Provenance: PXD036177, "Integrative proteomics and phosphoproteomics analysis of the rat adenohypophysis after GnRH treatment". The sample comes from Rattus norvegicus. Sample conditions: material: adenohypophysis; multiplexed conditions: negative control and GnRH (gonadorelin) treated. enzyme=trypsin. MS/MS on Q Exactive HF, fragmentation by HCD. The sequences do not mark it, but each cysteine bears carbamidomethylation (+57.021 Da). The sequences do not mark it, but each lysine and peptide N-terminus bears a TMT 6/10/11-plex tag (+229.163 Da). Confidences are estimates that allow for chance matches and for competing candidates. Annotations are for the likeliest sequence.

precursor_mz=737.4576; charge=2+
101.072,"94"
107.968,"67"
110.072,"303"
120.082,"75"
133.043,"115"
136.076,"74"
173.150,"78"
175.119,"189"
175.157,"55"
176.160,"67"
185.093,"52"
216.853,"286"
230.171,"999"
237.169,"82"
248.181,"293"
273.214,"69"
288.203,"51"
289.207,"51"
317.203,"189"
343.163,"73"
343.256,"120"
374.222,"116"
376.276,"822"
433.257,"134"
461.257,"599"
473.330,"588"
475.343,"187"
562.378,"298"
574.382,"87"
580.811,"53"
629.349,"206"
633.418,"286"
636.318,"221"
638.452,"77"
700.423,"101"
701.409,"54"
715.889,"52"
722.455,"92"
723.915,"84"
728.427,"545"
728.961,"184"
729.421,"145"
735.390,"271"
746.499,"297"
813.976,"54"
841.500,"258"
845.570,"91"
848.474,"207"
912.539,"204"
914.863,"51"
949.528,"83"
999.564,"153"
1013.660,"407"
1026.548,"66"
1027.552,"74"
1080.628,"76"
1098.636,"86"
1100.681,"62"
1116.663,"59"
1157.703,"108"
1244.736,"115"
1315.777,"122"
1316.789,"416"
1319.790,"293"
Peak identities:
internal-SP 185.093
intact tag 230.171
a1 289.207
b1 317.203
b2 374.222
y1 376.276
a3 433.257
b3 461.257
y2 475.343
y3 562.378
b5 629.349
y4 633.418
a6 700.423
b6 728.427
y5 746.499
b7 841.500
y6 845.570
b8 912.539
b9 999.564
y8 1013.660
b10-H2O 1080.628
b10 1098.636
y9 1100.681
y10 1157.703
Likeliest peptide: SGSPAVLASVK
Chance of being right: 0.99
Monoisotopic mass: 1472.8968 Da | Intensity explained: 53% | Cleavages seen: 9 of 10 | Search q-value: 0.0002 | Protein's organism: Rattus norvegicus | Neutral mass: 1472.901 Da | Residues whose order the peaks leave open: P4-A5